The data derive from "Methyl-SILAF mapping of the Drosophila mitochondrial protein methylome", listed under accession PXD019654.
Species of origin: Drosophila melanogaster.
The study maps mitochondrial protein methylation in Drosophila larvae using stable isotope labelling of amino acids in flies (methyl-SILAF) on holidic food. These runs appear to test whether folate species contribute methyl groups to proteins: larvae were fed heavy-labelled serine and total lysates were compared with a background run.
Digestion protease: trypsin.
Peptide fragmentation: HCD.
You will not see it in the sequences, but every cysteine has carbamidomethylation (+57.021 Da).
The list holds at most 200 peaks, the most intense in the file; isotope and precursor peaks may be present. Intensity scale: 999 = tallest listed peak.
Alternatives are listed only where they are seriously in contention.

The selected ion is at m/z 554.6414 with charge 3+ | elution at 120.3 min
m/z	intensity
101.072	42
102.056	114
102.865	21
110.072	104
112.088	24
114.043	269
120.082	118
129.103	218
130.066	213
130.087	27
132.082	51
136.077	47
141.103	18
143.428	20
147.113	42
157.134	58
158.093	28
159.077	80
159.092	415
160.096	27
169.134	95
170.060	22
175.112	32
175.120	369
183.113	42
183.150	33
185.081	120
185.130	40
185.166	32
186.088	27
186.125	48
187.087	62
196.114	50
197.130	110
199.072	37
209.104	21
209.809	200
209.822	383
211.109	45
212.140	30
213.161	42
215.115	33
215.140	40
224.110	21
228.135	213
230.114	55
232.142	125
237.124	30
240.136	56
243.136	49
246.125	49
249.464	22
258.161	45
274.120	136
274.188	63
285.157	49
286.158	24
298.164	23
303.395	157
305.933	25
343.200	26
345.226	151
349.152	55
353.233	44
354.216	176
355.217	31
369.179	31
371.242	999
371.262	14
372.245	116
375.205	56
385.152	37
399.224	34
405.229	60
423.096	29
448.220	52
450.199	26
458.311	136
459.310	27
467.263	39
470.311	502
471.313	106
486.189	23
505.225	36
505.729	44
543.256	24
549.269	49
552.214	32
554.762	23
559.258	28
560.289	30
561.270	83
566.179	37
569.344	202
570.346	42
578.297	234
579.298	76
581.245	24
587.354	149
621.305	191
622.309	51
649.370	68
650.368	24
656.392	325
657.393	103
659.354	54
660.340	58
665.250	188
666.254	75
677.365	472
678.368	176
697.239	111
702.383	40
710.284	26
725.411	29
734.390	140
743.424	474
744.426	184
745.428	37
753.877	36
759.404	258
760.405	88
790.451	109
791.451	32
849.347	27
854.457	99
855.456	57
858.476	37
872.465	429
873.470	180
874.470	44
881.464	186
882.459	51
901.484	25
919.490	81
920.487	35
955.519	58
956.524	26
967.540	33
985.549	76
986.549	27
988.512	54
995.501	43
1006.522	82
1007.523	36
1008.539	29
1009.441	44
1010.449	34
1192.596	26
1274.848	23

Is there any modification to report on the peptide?
The answer is no.

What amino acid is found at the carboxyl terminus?
Arginine (R).

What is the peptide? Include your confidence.
KTYGQVLESWVPVR - 99%

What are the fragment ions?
[(175.120, "y(1)"), (274.188, "y(2)"), (371.242, "y(3)"), (186.125, "y(3)++"), (470.311, "y(4)"), (656.392, "y(5)"), (743.424, "y(6)"), (872.465, "y(7)"), (985.549, "y(8)"), (578.297, "b(5)"), (677.365, "b(6)"), (790.451, "b(7)"), (919.490, "b(8)"), (1006.522, "b(9)"), (1192.596, "b(10)"), (158.093, "y(1)-NH3"), (353.233, "y(3)-H2O"), (354.216, "y(3)-NH3"), (725.411, "y(6)-H2O"), (854.457, "y(7)-H2O"), (967.540, "y(8)-H2O"), (212.140, "b(2)-H2O"), (375.205, "b(3)-H2O"), (560.289, "b(5)-H2O"), (561.270, "b(5)-NH3"), (659.354, "b(6)-H2O"), (660.340, "b(6)-NH3"), (901.484, "b(8)-H2O"), (988.512, "b(9)-H2O"), (649.370, "a(6)"), (169.134, "internal VP-CO"), (185.166, "internal VL-CO"), (186.088, "internal GQ"), (197.130, "internal VP"), (213.161, "internal VL"), (215.140, "internal LE-CO"), (228.135, "internal QV"), (243.136, "internal LE"), (246.125, "internal SW-CO"), (258.161, "internal WV-CO"), (274.120, "internal SW"), (285.157, "internal GQV"), (286.158, "internal WV"), (349.152, "internal YGQ"), (448.220, "internal YGQV"), (450.199, "internal TYGQ"), (101.072, "imm. Q"), (102.056, "imm. E"), (112.088, "imm. R-NH3"), (136.077, "imm. Y"), (159.092, "imm. W"), (160.096, "imm. W isotope"), (355.217, "y(3)-NH3 isotope"), (372.245, "y(3) isotope"), (471.313, "y(4) isotope"), (579.298, "b(5) isotope"), (650.368, "a(6) isotope"), (657.393, "y(5) isotope"), (678.368, "b(6) isotope"), (744.426, "y(6) isotope"), (745.428, "y(6) 2nd isotope"), (791.451, "b(7) isotope"), (855.456, "y(7)-H2O isotope"), (873.470, "y(7) isotope"), (874.470, "y(7) 2nd isotope"), (920.487, "b(8) isotope"), (986.549, "y(8) isotope"), (1007.523, "b(9) isotope")]

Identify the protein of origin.
NADH dehydrogenase [ubiquinone] 1 subunit C2 (ND-B14.5B, Q9VQM2), residues 103 to 116.

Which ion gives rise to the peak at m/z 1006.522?
mz=1006.522; ion=b(9); description=the first 9 residues (KTYGQVLES), charge 1+

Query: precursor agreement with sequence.
m/z calculated: 554.6385. Resulting error: +5.2 ppm.

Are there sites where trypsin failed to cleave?
Missed after K1; count 1.